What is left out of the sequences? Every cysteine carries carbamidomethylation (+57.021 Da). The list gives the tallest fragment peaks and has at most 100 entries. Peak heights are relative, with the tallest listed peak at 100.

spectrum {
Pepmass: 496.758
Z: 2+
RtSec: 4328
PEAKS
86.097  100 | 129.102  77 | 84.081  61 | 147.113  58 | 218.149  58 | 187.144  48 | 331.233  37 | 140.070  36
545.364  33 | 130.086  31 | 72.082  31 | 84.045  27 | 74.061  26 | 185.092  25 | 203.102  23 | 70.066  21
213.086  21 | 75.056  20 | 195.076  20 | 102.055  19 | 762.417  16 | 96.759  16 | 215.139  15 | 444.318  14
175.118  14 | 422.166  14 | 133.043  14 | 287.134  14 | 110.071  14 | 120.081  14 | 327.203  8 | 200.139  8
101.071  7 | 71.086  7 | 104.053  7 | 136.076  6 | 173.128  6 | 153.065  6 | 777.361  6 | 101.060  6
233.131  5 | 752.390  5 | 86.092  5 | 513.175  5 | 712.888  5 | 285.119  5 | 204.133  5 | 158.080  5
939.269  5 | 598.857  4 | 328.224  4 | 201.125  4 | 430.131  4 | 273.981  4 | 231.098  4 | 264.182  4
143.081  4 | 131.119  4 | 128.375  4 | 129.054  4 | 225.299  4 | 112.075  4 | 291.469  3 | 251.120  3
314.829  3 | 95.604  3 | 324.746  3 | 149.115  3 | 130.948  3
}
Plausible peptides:
  ETGCTILAK [secure]
Mods: only the fixed ones; Formula: C41H73N11O15S; Explained intensity: 58%; Bond coverage: 6 of 8; Source protein: Cysteine synthase 1 (TRIADDRAFT_50088, B3RT96); Location: 16-24; Observed mass: 991.501 Da
Fragment matches:
imm T	74.061
imm E-H2O	84.045
imm K-NH3	84.081
imm L/I	86.097
a1+	102.055
y1-H2O+	129.102
y1-NH3+	130.086
imm C(cam)	133.043
y1+	147.113
y2-H2O+	200.139
y2-NH3+	201.125
a2+	203.102
b2-H2O+	213.086
y2+	218.149
b2+	231.098
y5-H2O++	264.182
internal TIL	328.224
y3+	331.233
y4+	444.318
y5+	545.364
y7+	762.417

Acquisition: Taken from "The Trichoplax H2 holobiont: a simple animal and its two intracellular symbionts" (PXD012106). In terms of species, the sample is from Trichoplax sp. H2. Sample conditions: material: whole animals. Protein cleavage by trypsin. Acquisition details: instrument Q Exactive, fragmentation HCD.